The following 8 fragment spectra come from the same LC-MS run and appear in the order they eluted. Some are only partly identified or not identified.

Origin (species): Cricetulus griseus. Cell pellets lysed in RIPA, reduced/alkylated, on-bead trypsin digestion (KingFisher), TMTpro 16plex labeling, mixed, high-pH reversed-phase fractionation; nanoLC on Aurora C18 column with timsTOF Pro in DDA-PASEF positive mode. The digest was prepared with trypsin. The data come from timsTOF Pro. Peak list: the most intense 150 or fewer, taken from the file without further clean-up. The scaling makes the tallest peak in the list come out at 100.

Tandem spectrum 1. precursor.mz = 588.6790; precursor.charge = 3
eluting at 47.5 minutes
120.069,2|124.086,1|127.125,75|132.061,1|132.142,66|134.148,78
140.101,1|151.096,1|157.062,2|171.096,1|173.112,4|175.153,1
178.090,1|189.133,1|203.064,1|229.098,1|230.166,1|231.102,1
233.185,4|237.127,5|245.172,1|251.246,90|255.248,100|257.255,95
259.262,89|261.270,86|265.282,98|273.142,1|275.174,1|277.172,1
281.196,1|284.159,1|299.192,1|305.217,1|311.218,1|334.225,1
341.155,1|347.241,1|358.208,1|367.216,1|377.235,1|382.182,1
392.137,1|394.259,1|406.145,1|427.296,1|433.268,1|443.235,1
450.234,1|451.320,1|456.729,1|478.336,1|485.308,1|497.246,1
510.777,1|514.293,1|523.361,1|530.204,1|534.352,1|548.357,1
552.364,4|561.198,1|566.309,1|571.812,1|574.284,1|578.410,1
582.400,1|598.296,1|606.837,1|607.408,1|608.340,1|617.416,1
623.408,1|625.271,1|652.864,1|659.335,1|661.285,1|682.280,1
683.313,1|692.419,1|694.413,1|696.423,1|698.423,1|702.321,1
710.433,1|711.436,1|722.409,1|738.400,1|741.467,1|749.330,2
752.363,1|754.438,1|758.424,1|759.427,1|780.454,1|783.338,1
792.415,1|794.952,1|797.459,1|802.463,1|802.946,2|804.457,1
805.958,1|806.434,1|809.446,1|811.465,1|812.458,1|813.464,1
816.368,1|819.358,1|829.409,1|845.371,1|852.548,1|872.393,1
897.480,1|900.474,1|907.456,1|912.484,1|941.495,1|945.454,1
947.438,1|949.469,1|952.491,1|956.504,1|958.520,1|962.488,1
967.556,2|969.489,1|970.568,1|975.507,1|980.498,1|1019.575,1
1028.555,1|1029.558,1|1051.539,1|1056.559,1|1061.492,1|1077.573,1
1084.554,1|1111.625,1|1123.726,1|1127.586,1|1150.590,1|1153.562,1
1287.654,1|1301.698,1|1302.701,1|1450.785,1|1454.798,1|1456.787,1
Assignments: 451.320 y1 +K(+304.21); 552.364 y2 +T; 623.408 y3 +A; 710.433 y4 +S; 797.459 y5 +S; 912.484 y6 +D; 852.548 b2 +(+304.21)-K(+304.21)D; 967.556 b3 +D; 606.837 b6++ +SSA; 534.352 y2-H2O; 692.419 y4-H2O; 127.125 reporter ion; 132.142 reporter ion; 134.148 reporter ion; 711.436 y4 isotope
Call: (+304.21)-K(+304.21)DDSSATK(+304.21) (90%)
Formula: C57[13C]21H133N13[15N]6O25; Residues whose order the peaks leave open: K1-D2

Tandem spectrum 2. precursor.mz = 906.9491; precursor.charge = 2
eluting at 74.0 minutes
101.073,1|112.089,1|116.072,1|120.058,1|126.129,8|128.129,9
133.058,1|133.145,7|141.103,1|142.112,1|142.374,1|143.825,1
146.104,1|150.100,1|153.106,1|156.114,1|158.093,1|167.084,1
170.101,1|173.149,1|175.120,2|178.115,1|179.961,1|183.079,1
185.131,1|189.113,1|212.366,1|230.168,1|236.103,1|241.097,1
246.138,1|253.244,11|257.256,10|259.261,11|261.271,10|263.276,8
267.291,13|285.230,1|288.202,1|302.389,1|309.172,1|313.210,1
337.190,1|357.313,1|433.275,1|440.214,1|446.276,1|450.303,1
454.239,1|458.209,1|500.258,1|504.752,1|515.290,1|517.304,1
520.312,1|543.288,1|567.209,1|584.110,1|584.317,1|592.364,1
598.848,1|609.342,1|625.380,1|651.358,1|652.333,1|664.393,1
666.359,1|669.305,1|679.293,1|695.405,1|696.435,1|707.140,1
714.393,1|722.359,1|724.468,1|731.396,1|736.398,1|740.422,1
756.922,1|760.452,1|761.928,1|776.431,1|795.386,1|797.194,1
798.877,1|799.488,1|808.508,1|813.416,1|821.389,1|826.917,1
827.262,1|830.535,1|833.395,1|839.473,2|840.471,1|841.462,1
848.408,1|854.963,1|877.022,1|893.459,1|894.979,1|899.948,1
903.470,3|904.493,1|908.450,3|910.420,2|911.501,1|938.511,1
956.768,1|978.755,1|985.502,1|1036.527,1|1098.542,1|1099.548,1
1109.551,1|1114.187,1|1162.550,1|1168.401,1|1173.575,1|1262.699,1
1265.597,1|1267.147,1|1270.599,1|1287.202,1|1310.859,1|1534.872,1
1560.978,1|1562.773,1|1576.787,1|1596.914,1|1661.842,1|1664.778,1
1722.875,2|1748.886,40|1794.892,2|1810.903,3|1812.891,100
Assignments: 175.120 y1 +R; 288.202 y2 +L; 446.276 y4 +SA; 517.304 y5 +A; 903.470 y9; 1162.550 y12 +SGD; 433.275 b1 +(+304.21)-Q; 520.312 b2 +S; 651.358 b3 +M; 795.386 b5 +SG; 910.420 b6 +D; 158.093 y1-NH3; 839.473 y9-CH4SO; 1812.891 precursor; 126.129 reporter ion; 128.129 reporter ion; 133.145 reporter ion; 840.471 y9-CH4SO isotope
Call: (+304.21)-QSMSGDPAAM(+15.99)ASALR (60%)

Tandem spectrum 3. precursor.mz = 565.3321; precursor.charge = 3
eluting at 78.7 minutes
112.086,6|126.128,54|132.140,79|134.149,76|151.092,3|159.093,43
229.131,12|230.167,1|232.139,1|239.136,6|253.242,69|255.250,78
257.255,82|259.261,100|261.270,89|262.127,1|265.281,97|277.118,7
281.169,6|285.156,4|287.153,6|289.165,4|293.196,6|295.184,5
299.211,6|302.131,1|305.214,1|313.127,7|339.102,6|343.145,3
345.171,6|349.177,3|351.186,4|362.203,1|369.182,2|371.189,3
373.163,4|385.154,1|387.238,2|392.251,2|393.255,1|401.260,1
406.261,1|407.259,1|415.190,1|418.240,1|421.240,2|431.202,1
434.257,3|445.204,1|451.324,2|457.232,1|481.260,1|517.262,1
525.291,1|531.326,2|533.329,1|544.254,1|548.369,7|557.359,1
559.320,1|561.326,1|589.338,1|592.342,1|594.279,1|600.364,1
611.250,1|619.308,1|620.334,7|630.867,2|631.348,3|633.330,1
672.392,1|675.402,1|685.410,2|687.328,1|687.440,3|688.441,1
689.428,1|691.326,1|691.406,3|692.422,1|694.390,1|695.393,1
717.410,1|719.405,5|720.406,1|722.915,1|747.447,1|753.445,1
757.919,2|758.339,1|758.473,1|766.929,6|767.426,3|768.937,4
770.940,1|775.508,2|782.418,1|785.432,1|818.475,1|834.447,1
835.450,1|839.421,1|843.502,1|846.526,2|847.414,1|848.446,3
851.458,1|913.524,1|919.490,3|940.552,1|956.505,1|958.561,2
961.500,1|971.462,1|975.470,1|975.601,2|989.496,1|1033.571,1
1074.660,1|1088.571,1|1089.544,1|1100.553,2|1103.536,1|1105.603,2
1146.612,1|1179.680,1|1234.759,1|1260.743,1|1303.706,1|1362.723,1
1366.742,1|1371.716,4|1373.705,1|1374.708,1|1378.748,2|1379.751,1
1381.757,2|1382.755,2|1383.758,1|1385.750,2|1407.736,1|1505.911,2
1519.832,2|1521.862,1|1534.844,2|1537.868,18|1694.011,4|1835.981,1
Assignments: 451.324 y1 +K(+304.21); 548.369 y2 +P; 775.508 y4 +AR; 975.601 y6 +EA; 1074.660 y7 +V; 1260.743 y8 +W; 630.867 y8++; 434.257 b1 +(+304.21)-E; 620.334 b2 +W; 719.405 b3 +V; 848.446 b4 +E; 919.490 b5 +A; 1146.612 b7 +AR; 687.440 y3-NH3; 758.473 y4-NH3; 958.561 y6-NH3; 406.261 a1; 592.342 a2; 691.406 a3; 559.320 precursor-H2O+++; 112.086 immonium R-NH3; 159.093 immonium W; 305.214 cleaved tag; 126.128 reporter ion; 132.140 reporter ion; 134.149 reporter ion; 688.441 y3-NH3 isotope; 720.406 b3 isotope
Call: (+304.21)-EWVEAARPK(+304.21) (90%)
Formula: C65[13C]14H126N16[15N]4O20; Residues whose order the peaks leave open: A6-R7

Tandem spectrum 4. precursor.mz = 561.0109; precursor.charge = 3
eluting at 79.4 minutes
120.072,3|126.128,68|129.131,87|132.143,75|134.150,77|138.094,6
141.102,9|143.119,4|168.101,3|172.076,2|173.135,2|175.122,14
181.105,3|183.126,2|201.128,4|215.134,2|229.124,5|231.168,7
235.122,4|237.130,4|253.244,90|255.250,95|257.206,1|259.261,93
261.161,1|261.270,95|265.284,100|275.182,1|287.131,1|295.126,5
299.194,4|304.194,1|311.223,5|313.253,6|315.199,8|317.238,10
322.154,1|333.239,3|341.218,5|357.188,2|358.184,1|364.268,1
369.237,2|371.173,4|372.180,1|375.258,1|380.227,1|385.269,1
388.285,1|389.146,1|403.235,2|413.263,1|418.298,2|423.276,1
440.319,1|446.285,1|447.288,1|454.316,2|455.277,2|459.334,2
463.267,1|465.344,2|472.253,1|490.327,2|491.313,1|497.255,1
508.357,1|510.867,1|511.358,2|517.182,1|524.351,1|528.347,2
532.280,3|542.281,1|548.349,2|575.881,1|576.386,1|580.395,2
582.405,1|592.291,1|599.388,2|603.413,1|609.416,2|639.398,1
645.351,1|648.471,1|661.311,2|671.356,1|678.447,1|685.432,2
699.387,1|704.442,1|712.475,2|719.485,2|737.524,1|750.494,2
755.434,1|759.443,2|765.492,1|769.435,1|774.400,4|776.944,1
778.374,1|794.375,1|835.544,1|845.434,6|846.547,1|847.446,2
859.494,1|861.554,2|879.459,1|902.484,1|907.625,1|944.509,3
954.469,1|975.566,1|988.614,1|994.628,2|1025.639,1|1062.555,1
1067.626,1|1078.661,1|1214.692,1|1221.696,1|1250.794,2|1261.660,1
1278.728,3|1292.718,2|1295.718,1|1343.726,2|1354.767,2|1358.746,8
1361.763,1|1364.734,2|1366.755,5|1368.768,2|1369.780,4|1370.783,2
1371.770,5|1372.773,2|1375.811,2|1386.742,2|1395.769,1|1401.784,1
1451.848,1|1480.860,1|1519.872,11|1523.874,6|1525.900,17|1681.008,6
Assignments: 175.122 y1 +R; 403.235 y3 +VE; 532.280 y4 +E; 661.311 y5 +E; 774.400 y6 +L; 845.434 y7 +A; 944.509 y8 +V; 737.524 b1 +(+304.21)-K(+304.21); 907.625 b3 +VA; 454.316 b3++; 510.867 b4++ +L; 287.131 y2-NH3; 322.154 y5-H2O++; 126.128 reporter ion; 129.131 reporter ion; 132.143 reporter ion; 134.150 reporter ion
Call: (+304.21)-K(+304.21)VALEEVER (90%)
Formula: C62[13C]14H131N15[15N]4O22; Residues whose order the peaks leave open: V7-E8

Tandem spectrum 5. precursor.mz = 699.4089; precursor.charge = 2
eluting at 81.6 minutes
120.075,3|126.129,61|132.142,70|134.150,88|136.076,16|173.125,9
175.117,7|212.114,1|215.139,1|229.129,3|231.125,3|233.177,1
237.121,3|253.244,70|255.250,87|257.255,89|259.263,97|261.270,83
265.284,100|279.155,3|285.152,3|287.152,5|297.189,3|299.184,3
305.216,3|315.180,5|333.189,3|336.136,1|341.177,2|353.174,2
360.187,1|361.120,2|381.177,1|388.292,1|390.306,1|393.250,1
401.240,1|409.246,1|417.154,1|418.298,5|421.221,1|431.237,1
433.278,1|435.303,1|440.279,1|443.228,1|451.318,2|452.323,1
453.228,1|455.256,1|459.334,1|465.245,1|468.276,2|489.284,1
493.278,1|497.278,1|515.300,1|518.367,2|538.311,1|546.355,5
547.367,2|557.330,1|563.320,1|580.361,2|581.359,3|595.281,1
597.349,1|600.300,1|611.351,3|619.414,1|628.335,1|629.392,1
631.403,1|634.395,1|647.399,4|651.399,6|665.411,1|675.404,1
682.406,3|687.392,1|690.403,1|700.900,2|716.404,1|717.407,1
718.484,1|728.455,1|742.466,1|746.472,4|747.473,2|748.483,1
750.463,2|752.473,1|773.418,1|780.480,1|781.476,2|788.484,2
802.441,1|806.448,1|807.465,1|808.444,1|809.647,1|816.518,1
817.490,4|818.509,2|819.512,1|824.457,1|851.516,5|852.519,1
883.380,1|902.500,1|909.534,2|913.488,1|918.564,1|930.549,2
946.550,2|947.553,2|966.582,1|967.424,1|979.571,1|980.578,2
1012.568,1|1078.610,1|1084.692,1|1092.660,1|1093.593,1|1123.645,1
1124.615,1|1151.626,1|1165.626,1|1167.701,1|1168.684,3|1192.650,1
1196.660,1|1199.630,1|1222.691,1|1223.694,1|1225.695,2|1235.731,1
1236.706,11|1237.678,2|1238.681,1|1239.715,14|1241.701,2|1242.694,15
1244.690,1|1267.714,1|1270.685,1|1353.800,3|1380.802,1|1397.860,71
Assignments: 175.117 y1 +R; 716.404 y6; 468.276 b1 +(+304.21)-Y; 581.359 b2 +L; 682.406 b3 +T; 781.476 b4 +V; 909.534 b5 +Q; 1124.615 b7 +NT; 1223.694 b8 +V; 440.279 a1; 690.403 precursor-H2O++; 136.076 immonium Y; 305.216 cleaved tag; 126.129 reporter ion; 132.142 reporter ion; 134.150 reporter ion; 717.407 y6 isotope
Call: (+304.21)-YLTVQNTVR (90%)
Formula: C56[13C]7H105N15[15N]2O18; Residues whose order the peaks leave open: N6-T7
Probably mixed in: (+304.21)-LQTVAEK(+304.21), 2+, precursor 698.94. Ions: 451.318 y1; 546.355 b2; 580.361 y2; 647.399 b3; 651.399 y3; 746.472 b4; 750.463 y4; 851.516 y5; 946.550 b6; 979.571 y6

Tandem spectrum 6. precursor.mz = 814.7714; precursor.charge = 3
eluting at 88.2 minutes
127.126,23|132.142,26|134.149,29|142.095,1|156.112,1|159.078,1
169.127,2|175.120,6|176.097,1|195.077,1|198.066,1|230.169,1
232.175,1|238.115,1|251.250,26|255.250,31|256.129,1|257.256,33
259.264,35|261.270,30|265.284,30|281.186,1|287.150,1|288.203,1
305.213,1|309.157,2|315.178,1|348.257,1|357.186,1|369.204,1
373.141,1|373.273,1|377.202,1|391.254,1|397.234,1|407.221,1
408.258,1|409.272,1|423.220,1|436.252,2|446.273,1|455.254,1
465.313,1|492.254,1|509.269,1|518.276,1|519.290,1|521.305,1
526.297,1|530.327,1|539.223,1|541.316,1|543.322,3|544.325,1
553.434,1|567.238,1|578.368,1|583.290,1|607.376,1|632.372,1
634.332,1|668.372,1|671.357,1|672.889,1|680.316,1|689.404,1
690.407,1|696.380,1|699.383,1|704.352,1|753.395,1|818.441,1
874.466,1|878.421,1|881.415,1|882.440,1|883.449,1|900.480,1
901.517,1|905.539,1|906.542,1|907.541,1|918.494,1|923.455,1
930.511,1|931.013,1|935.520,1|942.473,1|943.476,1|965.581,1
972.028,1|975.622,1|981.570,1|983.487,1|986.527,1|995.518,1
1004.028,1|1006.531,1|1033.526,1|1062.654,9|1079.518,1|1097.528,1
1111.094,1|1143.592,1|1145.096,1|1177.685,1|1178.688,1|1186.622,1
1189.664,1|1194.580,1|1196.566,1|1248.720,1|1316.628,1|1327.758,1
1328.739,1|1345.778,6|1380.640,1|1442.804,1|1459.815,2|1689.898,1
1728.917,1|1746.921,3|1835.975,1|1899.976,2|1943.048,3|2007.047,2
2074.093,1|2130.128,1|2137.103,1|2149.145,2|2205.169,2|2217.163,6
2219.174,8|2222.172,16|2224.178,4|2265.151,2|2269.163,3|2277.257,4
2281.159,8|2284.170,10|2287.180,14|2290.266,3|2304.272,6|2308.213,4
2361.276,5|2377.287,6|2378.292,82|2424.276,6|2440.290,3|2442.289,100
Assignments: 175.120 y1 +R; 288.203 y2 +I; 446.273 y4 +GT; 543.322 y5 +P; 975.622 y6 +K(+304.21); 1062.654 y7 +S; 1177.685 y8 +D; 1248.720 y9 +A; 1345.778 y10 +P; 1459.815 y11 +N; 1689.898 y13 +ET; 1746.921 y14 +G; 930.511 y15++ +L; 2007.047 y16 +M(+15.99); 1004.028 y16++; 436.252 b1 +(+304.21)-M; 583.290 b2 +M(+15.99); 696.380 b3 +L; 753.395 b4 +G; 882.440 b5 +E; 983.487 b6 +T; 1097.528 b7 +N; 1194.580 b8 +P; 1380.640 b10 +AD; 1899.976 b12 +SK(+304.21); 526.297 y5-NH3; 1327.758 y10-H2O; 1328.739 y10-NH3; 1442.804 y11-NH3; 1728.917 y14-H2O; 1943.048 y16-CH4SO; 972.028 y16-CH4SO++; 995.518 y16-NH3++; 519.290 b2-CH4SO; 632.372 b3-CH4SO; 818.441 b5-CH4SO; 1033.526 b7-CH4SO; 1079.518 b7-H2O; 1835.975 b12-CH4SO; 2137.103 b15-H2O; 408.258 a1; 668.372 a3; 2442.289 precursor; 305.213 cleaved tag; 127.126 reporter ion; 132.142 reporter ion; 134.149 reporter ion; 544.325 y5 isotope; 883.449 b5 isotope; 931.013 y15++ isotope; 1178.688 y8 isotope
Call: (+304.21)-MM(+15.99)LGETNPADSK(+304.21)PGTIR (85%); or (+304.21)-M(+15.99)MLGETNPADSK(+304.21)PGTIR (5%)
Formula: C91[13C]14H178N24[15N]4O33S2; Residues whose order the peaks leave open: G14-T15

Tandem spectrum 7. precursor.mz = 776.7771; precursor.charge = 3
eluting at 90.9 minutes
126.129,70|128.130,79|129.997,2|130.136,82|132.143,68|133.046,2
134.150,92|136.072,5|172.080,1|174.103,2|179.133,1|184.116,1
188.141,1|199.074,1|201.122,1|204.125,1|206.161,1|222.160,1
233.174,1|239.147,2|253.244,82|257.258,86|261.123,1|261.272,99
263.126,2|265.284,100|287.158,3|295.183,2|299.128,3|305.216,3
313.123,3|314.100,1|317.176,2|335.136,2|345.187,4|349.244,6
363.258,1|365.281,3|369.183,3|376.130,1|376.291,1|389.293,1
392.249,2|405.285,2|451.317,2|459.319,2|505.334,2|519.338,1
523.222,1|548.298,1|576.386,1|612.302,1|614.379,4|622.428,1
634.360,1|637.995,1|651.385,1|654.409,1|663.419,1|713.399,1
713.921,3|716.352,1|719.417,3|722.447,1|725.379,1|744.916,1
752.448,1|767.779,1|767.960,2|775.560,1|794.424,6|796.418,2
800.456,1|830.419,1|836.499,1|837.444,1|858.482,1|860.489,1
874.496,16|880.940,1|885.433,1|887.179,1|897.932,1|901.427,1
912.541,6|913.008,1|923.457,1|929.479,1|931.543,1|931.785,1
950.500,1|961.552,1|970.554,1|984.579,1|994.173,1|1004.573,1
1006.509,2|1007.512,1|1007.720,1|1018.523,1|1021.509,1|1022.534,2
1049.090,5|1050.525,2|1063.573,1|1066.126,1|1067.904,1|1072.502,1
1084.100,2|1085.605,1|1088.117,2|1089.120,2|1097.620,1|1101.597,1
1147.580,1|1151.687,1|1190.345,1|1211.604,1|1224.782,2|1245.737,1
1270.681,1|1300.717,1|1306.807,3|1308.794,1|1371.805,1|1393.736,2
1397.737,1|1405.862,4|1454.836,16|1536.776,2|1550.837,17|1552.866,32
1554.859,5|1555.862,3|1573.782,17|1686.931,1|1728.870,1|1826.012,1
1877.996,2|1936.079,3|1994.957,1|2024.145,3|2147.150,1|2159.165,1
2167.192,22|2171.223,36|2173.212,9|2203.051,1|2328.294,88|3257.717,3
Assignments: 451.317 y1 +K(+304.21); 614.379 y2 +Y; 874.496 y4 +PY; 1306.807 y5 +K(+304.21); 1405.862 y6 +V; 767.960 y7++ +E; 392.249 b1 +(+304.21)-S; 505.334 b2 +I; 794.424 b5 +SSD; 923.457 b6 +E; 1022.534 b7 +V; 1454.836 b8 +K(+304.21); 1877.996 b11 +PYY; 860.489 y9-NH3++; 719.417 b8-NH3++; 305.216 cleaved tag; 126.129 reporter ion; 128.130 reporter ion; 130.136 reporter ion; 132.143 reporter ion; 134.150 reporter ion
Call: (+304.21)-SISSDEVK(+304.21)PYYK(+304.21) (90%)
Formula: C88[13C]21H173N17[15N]6O31; Residues whose order the peaks leave open: S3-D5, P9-Y10

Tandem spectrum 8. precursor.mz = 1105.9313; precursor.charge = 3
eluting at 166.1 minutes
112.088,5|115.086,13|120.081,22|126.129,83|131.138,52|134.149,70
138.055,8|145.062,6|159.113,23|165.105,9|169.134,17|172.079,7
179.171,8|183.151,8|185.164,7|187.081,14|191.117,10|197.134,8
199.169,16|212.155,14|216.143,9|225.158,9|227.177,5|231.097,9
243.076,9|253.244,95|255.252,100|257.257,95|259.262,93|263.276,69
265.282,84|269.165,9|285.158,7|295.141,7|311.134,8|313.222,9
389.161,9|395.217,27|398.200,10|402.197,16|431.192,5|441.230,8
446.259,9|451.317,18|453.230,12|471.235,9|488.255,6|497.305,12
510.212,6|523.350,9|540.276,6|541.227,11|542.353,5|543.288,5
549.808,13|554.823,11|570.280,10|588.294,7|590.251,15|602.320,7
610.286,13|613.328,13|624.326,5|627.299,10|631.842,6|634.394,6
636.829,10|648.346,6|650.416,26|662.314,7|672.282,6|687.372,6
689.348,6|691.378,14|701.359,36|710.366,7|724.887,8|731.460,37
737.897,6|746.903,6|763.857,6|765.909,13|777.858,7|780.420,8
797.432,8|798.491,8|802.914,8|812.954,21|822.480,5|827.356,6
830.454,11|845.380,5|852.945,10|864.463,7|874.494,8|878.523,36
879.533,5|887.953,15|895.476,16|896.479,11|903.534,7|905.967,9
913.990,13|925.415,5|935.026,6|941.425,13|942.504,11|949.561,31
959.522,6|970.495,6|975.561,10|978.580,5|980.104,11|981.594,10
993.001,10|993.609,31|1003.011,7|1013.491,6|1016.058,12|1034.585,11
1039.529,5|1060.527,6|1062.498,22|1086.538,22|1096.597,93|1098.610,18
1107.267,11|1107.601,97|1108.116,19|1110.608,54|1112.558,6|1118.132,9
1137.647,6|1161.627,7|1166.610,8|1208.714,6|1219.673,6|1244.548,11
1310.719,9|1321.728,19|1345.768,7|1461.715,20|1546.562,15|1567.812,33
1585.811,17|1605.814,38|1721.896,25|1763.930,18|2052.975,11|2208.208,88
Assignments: 451.317 y1 +K(+304.21); 650.416 y3 +QA; 993.609 y6 +PVF; 497.305 y6++; 554.823 y7++ +D; 797.432 y12++; 1110.608 y19++; 731.460 b4; 878.523 b5 +F; 949.561 b6 +A; 1096.597 b7 +M(+15.99); 1321.728 b9 +PQ; 1605.814 b13-H2O; 543.288 PVFQA internal; 120.081 immonium F; 126.129 reporter ion; 131.138 reporter ion; 134.149 reporter ion; 879.533 b5 isotope
Call: (+304.21)-VIDVFAM(+15.99)PQSGTGVSVEAVDPVFQAK(+304.21) (90%)
Formula: C137[13C]14H241N31[15N]4O45S; Residues whose order the peaks leave open: V1-V4, P8-Q9, S10-V14, S15-V19, P21-F23, Q24-A25